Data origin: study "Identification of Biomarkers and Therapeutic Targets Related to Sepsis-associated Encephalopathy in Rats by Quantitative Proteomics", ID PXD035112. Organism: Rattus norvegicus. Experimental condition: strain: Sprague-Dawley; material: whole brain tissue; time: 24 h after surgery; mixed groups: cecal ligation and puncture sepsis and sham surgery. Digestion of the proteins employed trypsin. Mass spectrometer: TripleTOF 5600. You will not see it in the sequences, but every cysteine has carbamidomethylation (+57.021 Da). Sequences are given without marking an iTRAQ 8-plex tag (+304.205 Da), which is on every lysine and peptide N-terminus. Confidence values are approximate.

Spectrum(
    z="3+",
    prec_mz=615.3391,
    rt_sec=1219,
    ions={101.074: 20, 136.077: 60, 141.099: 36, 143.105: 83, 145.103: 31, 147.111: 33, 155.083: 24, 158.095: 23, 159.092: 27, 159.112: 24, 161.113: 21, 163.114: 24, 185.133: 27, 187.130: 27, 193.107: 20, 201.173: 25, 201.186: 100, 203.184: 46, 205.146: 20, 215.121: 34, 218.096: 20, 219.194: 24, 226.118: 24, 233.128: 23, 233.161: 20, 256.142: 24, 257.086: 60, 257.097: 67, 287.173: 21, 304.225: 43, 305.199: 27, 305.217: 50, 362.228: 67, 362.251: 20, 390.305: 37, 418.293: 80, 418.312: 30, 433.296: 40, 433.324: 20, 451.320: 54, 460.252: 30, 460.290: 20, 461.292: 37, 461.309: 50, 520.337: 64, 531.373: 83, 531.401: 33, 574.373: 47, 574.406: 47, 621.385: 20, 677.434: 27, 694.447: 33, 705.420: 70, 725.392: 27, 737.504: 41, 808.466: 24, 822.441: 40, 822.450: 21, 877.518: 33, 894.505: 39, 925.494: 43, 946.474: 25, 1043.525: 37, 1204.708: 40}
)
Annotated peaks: {"y1 +K": 451.320, "y4 +GCG": 725.392, "y5 +P": 822.441, "y6++ +P": 460.252, "b1 +G": 362.228, "b2 +V": 461.309, "b4 +LM": 705.420, "b6 +YG": 925.494, "a4": 677.434, "immonium Y": 136.077}
Interpretation: GVLMYGPPGCGK (0.99)
PTMs: only the fixed ones
Formula: C68[13C]14H134N20[15N]2O21S2
Calculated monoisotopic mass: 1842.9946 Da
Mass error: +0.5 ppm
Bond coverage: 7 of 11
From protein: 26S proteasome regulatory subunit 6B (Psmc4, Q63570)
Observed mass: 1842.995 Da
Order not shown by the fragments: L3-M4, Y5-G6, G9-G11